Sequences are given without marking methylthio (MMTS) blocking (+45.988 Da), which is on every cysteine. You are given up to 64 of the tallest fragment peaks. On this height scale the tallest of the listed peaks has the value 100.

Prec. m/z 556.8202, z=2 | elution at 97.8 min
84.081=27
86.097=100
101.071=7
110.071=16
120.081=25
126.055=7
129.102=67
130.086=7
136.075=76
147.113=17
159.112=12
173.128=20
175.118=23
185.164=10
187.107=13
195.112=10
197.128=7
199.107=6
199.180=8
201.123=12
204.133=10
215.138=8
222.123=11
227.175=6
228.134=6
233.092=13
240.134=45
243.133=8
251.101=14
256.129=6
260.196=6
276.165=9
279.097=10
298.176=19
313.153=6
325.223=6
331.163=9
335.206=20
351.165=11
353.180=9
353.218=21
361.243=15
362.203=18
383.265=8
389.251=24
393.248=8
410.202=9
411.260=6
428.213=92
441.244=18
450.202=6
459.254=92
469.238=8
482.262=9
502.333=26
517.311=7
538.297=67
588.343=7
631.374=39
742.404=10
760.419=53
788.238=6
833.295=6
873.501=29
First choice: [-17.0265]-QKIEEILTR (almost certain, 99%)
Calculated monoisotopic mass: 1111.6237 Da
Precursor mass error: +1.9 ppm
Matched intensity: 36%
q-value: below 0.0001
Stretches of unproven order: Q1-K2
Assignments:
ion	m/z
imm(K-NH3)	84.081
imm(L/I)	86.097
imm(Q)	101.071
y1	175.118
b2-H2O	222.123
b2	240.134
y2	276.165
a3	325.223
b3-H2O	335.206
b3	353.218
y3	389.251
b4	482.262
y4	502.333
y5	631.374
y6-H2O	742.404
y6	760.419
y7	873.501

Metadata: The sample comes from Saccharomyces cerevisiae. Recorded for this sample: material: whole cell lysate, affinity pulldown eluate; medium: YPD; time: mid-exponential phase. Protein cleavage by trypsin. These spectra were measured on Q Exactive.